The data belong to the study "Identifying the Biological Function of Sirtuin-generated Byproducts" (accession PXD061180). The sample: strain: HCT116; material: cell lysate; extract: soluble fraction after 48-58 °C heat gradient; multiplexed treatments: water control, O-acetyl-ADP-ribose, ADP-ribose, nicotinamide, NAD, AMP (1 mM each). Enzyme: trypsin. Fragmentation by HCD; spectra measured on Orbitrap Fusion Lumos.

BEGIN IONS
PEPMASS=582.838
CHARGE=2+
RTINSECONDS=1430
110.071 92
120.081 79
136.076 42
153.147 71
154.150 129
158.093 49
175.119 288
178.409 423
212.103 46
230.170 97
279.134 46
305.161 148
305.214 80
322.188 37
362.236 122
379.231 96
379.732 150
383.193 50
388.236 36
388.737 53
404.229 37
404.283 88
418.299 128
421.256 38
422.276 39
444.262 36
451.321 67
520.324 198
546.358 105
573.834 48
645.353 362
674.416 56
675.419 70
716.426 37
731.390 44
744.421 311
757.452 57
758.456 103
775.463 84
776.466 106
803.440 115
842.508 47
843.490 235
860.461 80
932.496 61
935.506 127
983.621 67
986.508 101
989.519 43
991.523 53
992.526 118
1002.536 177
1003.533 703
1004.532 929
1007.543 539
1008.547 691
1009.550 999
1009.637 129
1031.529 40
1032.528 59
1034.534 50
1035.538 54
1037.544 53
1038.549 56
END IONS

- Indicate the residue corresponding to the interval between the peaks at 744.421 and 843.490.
  Between the peaks lies a gap of 99.069, matching valine (V), for which the residue mass is 99.068.

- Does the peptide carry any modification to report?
  Yes. Mods: a TMTpro tag on the N-terminus.

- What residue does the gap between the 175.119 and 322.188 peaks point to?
  With a residue mass of 147.068, phenylalanine (F) matches the gap of 147.069.

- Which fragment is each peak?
  175.119 y(1) +R, 322.188 y(2) +F, 421.256 y(3) +V, 520.324 y(4) +V, 803.440 y(7) +PGE, 362.236 b(1) +(tmtpro)-G, 645.353 b(4) +PGE, 744.421 b(5) +V, 843.490 b(6) +V, 158.093 y(1)-NH3, 305.161 y(2)-NH3, 404.229 y(3)-NH3, 716.426 a(5), 573.834 prec-H2O^2, 383.193 int PGEV, 120.081 F immonium, 305.214 cleaved tag

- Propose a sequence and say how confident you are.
  (tmtpro)-GPGEVVFR [secure]

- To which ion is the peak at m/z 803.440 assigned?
  m/z 803.440: y(7), the last 7 residues (PGEVVFR), charge 1+.